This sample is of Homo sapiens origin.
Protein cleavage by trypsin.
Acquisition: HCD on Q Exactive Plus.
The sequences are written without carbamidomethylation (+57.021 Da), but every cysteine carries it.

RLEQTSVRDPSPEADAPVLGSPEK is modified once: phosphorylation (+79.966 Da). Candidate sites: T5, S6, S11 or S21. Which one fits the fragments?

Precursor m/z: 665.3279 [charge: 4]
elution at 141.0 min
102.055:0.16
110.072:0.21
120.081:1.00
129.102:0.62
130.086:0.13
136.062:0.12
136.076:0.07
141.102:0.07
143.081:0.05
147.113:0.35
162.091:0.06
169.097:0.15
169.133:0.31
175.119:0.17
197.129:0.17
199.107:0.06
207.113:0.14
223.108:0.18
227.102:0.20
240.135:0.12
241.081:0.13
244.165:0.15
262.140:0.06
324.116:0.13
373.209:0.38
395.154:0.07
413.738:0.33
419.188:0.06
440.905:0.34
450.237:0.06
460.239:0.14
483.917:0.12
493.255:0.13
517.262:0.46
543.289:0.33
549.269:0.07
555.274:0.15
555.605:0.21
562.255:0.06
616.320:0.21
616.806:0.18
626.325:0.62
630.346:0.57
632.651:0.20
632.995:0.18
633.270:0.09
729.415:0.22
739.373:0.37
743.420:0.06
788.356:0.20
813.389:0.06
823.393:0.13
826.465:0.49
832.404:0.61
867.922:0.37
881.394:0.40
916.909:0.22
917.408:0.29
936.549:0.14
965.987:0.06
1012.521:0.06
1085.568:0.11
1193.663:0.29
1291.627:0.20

With the modification on S11 there is a fit to b9^2 at 543.289 and b9 at 1085.568; with it on S6 there is not. The ion evidence from b9^2 at 543.289 and b9 at 1085.568 matches a modified S11 and not a modification on T5. S11 accounts for y5 at 517.262, y6 at 630.346 and y8 at 826.465, which S21 cannot do. The modification lies on S11, hence RLEQTSVRDPS(ph)PEADAPVLGSPEK.

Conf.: 98%
Interpreted peaks: {"147.113": "y1", "373.209": "y3", "460.239": "y4", "517.262": "y5", "630.346": "y6", "729.415": "y7", "826.465": "y8", "413.738": "y8^2", "1012.521": "y10", "1085.568": "b9", "543.289": "b9^2", "788.356": "b13^2", "881.394": "b15^2", "916.909": "b16^2", "129.102": "y1-H2O", "130.086": "y1-NH3", "626.325": "b11-H3PO4^2", "739.373": "b13-H3PO4^2", "832.404": "b15-H3PO4^2", "867.922": "b16-H3PO4^2", "965.987": "b18-H3PO4^2", "141.102": "int AP-CO", "169.097": "int AP", "169.133": "int PV-CO", "197.129": "int PV", "199.107": "int PE-CO", "227.102": "int PE", "102.055": "immonium E", "917.408": "b16^2 M+1"}